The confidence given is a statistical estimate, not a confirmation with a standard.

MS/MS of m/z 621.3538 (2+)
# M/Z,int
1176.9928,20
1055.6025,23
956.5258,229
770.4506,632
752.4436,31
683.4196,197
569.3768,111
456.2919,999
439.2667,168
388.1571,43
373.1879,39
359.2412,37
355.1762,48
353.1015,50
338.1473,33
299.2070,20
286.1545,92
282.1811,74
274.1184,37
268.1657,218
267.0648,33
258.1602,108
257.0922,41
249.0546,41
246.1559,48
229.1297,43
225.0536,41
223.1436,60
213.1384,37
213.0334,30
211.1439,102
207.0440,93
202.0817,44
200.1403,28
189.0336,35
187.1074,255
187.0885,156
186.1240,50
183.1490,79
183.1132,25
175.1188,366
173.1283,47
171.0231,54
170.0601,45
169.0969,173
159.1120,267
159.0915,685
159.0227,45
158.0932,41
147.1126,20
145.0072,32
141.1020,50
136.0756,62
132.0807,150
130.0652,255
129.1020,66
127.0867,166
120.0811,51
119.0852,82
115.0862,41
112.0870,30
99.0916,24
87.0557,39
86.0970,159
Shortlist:
1. VSVWSNIPLAR (prob. 99%)
Chemical formula: C57H92N16O15
Calculated mass: 1240.6928 Da
Mass error: +0.2 ppm
Share of listed intensity explained: 73%
Backbone bonds with an ion: 9 of 10
Taxon: Priestia megaterium
Observed mass: 1240.693 Da
Order not shown by the fragments: V1-S2
Peak annotations: 86.0970 (imm(L/I)), 87.0557 (imm(N)), 112.0870 (imm(R-NH3)), 158.0932 (y1-NH3), 159.0915 (imm(W)), 159.1120 (a2), 169.0969 (b2-H2O), 175.1188 (y1), 183.1490 (int IP-CO), 187.1074 (b2), 202.0817 (int SN), 211.1439 (int IP), 229.1297 (y2-NH3), 246.1559 (y2), 258.1602 (int VW-CO), 268.1657 (b3-H2O), 274.1184 (int WS), 282.1811 (int PLA), 286.1545 (int VW), 355.1762 (int SVW-H2O), 359.2412 (y3), 373.1879 (int SVW), 439.2667 (y4-NH3), 456.2919 (y4), 569.3768 (y5), 683.4196 (y6), 752.4436 (y7-H2O), 770.4506 (y7), 956.5258 (y8), 1055.6025 (y9)

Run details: This sample is of Priestia megaterium NBRC 15308 = ATCC 14581 origin. The study examines the expression of two isoleucyl-tRNA synthetase genes (ileS1, constitutive; ileS2, stress-induced and conferring mupirocin resistance) in Priestia megaterium. Cells were grown under control conditions and with mupirocin, and their proteomes were analysed. Recorded for this sample: strain: NBRC 15308 (ATCC 14581). Enzyme used for proteolysis: trypsin. Measurements were performed with Q Exactive as the instrument.